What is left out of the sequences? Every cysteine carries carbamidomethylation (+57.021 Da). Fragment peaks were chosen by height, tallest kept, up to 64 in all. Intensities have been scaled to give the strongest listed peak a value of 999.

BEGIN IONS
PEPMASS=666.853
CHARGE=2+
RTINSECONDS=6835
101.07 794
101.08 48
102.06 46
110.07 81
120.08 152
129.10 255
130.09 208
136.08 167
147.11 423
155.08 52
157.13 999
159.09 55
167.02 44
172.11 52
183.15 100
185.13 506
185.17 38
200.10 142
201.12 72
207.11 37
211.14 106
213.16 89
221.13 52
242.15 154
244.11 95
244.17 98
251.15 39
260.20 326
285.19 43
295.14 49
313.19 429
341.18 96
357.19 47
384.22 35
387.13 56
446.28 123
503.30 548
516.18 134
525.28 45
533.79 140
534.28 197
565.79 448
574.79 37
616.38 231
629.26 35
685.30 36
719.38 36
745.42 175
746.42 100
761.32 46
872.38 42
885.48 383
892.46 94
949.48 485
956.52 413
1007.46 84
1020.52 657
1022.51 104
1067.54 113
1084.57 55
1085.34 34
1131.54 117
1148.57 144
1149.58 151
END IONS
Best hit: ALQAGM[+15.9949]EIGWLK (prob. 99%)
Monoisotopic mass: 1331.6908 Da | Explained intensity: 77% | Cleavages seen: 10 of 11 | Source protein: Quinone oxidoreductase (CRYZ, Q08257) | Position in protein: 285-296 | Species: Homo sapiens | Precursor neutral mass: 1331.691 Da | Order taken from the database: A1-L2
Matched peaks:
mz,ion
101.07,imm. Q
102.06,imm. E
129.10,y1-H2O
130.09,y1-NH3
147.11,y1
157.13,a2
159.09,imm. W
172.11,internal-QA-CO
185.13,b2
200.10,internal-QA
242.15,internal-LQ
244.11,internal-GW
260.20,y2
285.19,a3
313.19,b3
357.19,internal-IGW
384.22,b4
446.28,y3
503.30,y4
565.79,y10-H2O²⁺
574.79,y10²⁺
616.38,y5
745.42,y6
885.48,y8-CH4SO
892.46,y7
949.48,y8
956.52,y9-CH4SO
1020.52,y9
1131.54,y10-NH3
1148.57,y10
1149.58,y10 iso1

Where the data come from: Sample: Homo sapiens. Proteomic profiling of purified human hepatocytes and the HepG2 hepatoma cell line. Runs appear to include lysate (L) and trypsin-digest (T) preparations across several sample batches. Recorded for this sample: method: Q Exactive, LC-MS/MS. Note that fragmentation was by HCD.